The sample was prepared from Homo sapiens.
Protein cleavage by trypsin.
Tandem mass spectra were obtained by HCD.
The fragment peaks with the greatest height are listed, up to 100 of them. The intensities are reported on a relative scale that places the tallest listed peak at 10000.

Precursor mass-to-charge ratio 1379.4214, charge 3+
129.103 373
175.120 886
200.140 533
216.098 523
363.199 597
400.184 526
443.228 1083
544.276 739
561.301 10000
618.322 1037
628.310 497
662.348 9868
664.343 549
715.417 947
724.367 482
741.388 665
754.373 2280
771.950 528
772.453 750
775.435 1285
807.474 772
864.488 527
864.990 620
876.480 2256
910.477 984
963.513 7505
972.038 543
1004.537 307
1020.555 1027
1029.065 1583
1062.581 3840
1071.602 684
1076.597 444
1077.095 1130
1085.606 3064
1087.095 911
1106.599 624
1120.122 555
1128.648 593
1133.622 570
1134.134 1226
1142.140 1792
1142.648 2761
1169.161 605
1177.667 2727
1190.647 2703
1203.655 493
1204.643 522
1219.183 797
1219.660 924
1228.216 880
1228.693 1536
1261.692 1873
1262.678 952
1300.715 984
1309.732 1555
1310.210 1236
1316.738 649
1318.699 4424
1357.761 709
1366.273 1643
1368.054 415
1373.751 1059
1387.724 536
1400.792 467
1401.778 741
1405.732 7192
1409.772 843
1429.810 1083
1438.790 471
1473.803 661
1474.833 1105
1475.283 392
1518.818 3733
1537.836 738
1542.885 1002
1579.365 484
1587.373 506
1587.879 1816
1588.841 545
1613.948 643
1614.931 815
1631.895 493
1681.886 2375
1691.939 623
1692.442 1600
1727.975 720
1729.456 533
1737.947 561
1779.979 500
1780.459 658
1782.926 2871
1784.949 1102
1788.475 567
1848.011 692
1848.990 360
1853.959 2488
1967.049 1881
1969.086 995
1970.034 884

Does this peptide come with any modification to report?
None to report.

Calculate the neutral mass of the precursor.
Neutral mass = 3 × (m/z − 1.00728) = 4135.242 Da.

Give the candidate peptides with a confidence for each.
{"AKNEPVDRPPVLLIANSQNILATYLSGAQVSTITPTSTR": "confident"}

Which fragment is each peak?
561.301 → y5
662.348 → y6
963.513 → y9
1405.732 → y14
1318.699 → y13
1062.581 → y10
1518.818 → y15
1085.606 → b20 2+
1782.926 → y17
1142.648 → b21 2+ 13C
1177.667 → b22 2+
1190.647 → y11
1853.959 → y18
1681.886 → y16
754.373 → b7
876.480 → y8
1967.049 → y19
1261.692 → y12
1587.879 → b30 2+ 13C
1142.140 → b21 2+
1366.273 → b25 2+
1692.442 → y32 2+ 13C
1029.065 → b19 2+
1309.732 → b24 2+
775.435 → y7
1077.095 → b20-NH3 2+
443.228 → b4
1429.810 → b13
1373.751 → p-NH3 3+
1020.555 → b19-NH3 2+
1542.885 → b14
1969.086 → y37 2+
910.477 → b8
1300.715 → b24-H2O 2+
715.417 → b13 2+
1219.660 → b23-NH3 2+
175.120 → y1
1409.772 → b26 2+
1219.183 → b23-H2O 2+
807.474 → b15 2+
772.453 → b14 2+ 13C
544.276 → y5-NH3
1537.836 → b29 2+
1727.975 → b16
1357.761 → b25-NH3 2+
1473.803 → b28 2+
1316.738 → b12
1613.948 → b15
1691.939 → y32 2+
864.990 → b16 2+ 13C
1169.161 → b22-NH3 2+
363.199 → y3
1133.622 → b21-NH3 2+
1788.475 → b34 2+
1737.947 → b33 2+
972.038 → b18 2+
1387.724 → y14-H2O
200.140 → b2
1729.456 → b33-NH3 2+
771.950 → b14 2+
864.488 → b16 2+
216.098 → internal-SQ
1587.373 → b30 2+
1779.979 → b34-NH3 2+
1203.655 → b11
1400.792 → b26-H2O 2+
1076.597 → b20-H2O 2+

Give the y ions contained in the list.
y1, y3, y5, y6, y7, y8, y9, y10, y11, y12, y13, y14, y15, y16, y17, y18, y19, y32 and y37.